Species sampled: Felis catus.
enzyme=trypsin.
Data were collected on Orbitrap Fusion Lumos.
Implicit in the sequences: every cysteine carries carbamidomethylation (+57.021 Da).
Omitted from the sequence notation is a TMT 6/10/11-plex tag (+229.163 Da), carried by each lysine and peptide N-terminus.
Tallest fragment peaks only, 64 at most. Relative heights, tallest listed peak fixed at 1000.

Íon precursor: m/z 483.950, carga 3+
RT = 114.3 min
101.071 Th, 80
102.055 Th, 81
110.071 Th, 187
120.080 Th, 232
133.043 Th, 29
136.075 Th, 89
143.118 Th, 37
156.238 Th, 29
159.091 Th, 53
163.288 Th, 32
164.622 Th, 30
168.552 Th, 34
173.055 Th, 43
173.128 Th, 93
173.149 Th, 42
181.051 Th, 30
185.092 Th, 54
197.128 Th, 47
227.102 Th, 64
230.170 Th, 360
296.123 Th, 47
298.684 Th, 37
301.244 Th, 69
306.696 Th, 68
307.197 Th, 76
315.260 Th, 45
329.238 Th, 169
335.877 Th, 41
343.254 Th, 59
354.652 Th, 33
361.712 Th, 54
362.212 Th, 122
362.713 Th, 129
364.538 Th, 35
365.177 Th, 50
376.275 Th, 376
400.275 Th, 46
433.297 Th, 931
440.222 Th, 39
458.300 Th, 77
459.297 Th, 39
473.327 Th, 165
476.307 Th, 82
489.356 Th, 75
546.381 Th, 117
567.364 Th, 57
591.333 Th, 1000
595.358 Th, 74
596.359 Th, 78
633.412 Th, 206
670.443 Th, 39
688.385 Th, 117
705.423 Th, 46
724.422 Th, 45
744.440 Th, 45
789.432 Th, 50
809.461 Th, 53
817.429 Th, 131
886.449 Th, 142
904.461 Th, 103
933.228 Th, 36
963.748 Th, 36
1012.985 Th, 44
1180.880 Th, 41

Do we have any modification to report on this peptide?
No modifications to list.

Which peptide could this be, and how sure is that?
VFDPESLGK
Estimated probability: 99%

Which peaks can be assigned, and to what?
591.333 b3, 433.297 y2, 376.275 y1, 230.170 whole tag, 120.080 immonium F, 633.412 y4, 329.238 b1, 886.449 b6-H2O, 817.429 b5, 546.381 y3, 688.385 b4, 904.461 b6, 476.307 b2, 102.055 immonium E, 458.300 b2-H2O, 301.244 a1, 227.102 int(PE), 789.432 a5, 744.440 y5-H2O, 459.297 b2-H2O 13C

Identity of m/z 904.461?
The peak at m/z 904.461 belongs to b6, i.e. the first 6 residues (VFDPES), charge 1+.